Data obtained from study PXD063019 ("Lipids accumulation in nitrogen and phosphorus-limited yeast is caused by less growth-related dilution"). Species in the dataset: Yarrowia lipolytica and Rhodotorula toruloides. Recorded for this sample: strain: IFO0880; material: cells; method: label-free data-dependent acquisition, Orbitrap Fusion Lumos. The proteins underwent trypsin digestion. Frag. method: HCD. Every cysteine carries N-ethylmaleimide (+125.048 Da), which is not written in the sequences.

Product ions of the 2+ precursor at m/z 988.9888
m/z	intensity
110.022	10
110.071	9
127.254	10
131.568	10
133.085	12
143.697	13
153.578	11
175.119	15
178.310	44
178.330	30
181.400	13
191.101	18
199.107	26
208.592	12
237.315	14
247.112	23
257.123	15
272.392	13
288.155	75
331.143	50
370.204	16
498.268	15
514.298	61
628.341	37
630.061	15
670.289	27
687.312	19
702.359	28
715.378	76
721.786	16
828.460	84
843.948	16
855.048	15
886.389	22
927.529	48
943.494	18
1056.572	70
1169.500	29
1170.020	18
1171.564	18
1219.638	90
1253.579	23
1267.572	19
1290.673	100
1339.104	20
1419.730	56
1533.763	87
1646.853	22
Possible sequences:
#1 MAQLNEAYEVLSNPELR | 99%
Modifications: none | Calculated monoisotopic mass: 1975.9673 Da | Precursor mass error: -2.2 ppm | Matched intensity: 57% | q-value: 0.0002 | Precursor neutral mass: 1975.963 Da
Identified fragments: 175.119 is y1; 514.298 is y4; 628.341 is y5; 715.378 is y6; 828.460 is y7; 927.529 is y8; 1056.572 is y9; 1219.638 is y10; 1290.673 is y11; 1419.730 is y12; 1533.763 is y13; 1646.853 is y14; 331.143 is b3; 687.312 is b6; 670.289 is b6-17